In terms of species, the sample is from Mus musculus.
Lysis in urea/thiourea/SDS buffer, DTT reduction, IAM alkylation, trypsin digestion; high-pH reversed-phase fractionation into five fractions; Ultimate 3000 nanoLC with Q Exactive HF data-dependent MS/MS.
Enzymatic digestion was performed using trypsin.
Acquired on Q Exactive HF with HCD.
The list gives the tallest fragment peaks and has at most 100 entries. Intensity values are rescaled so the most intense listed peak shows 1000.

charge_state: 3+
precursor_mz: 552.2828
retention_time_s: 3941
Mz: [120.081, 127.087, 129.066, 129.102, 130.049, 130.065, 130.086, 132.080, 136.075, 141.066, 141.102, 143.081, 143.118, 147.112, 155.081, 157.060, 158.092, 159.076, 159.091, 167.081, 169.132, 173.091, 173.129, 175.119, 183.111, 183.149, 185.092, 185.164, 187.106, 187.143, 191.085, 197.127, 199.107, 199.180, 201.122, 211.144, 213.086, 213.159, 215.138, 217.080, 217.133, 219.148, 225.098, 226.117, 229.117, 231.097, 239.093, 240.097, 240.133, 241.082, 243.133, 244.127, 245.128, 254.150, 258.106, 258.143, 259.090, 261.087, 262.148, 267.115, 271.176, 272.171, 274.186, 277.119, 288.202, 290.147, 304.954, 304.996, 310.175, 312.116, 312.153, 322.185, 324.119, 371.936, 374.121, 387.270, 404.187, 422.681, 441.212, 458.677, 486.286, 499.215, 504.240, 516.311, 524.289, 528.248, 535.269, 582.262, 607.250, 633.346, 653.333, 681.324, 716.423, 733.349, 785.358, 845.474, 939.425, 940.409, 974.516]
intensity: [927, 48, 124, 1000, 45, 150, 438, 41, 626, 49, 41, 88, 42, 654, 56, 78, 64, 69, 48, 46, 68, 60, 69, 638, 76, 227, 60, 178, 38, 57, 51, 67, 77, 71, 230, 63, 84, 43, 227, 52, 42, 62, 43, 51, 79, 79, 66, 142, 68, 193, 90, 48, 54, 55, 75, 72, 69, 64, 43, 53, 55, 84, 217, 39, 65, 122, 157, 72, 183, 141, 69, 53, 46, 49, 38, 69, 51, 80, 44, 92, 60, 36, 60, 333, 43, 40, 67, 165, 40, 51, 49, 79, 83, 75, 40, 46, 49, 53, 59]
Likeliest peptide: DRYFVEETVEVIR, probability 0.99
Chemical formula: C74H115N19O24 | Mass error: -5.8 ppm | Intensity explained: 28% | From protein: Bromodomain adjacent to zinc finger domain protein 1A (Baz1a, O88379) | Species: Mus musculus | Measured neutral mass: 1653.827 Da
Ion assignments: imm(F) 120.08 | imm(Y) 136.08 | y1-NH3 158.09 | y1 175.12 | y2-NH3 271.18 | y2 288.20 | y3 387.27 | y4 516.31 | b4 582.26 | b5 681.32 | y6 716.42 | y7 845.47 | b7 939.43 | y8 974.52